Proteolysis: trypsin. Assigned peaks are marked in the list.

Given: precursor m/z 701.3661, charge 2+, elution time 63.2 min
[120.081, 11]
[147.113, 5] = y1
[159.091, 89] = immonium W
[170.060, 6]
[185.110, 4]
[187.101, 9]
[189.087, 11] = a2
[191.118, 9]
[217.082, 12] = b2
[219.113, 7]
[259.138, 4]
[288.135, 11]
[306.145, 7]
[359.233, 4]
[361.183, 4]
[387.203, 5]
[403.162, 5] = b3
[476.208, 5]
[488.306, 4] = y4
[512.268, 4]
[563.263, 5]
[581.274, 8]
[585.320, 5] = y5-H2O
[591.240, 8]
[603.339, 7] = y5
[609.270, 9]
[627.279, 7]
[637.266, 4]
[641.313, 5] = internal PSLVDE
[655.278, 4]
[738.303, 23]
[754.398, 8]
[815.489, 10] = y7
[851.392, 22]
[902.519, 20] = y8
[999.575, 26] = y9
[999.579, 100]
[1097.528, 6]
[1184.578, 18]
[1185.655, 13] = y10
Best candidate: SEWPSLVDELVK (very strong)
PTMs: none
Theoretical neutral mass: 1400.7187 Da
Error: -0.8 ppm
Explained intensity: 40%
Backbone bonds with an ion: 7 of 11
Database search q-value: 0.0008
Neutral mass: 1400.718 Da
Order not fixed by the main ion series: S1-E2, L6-V7, E9-V11
Probably co-isolated: AFSVFIFDDEGR/2 at m/z 701.84, with 219.113 = b2, 306.145 = b3, 361.183 = y3, 476.208 = y4, 591.240 = y5, 738.303 = y6, 851.392 = y7, 1097.528 = y9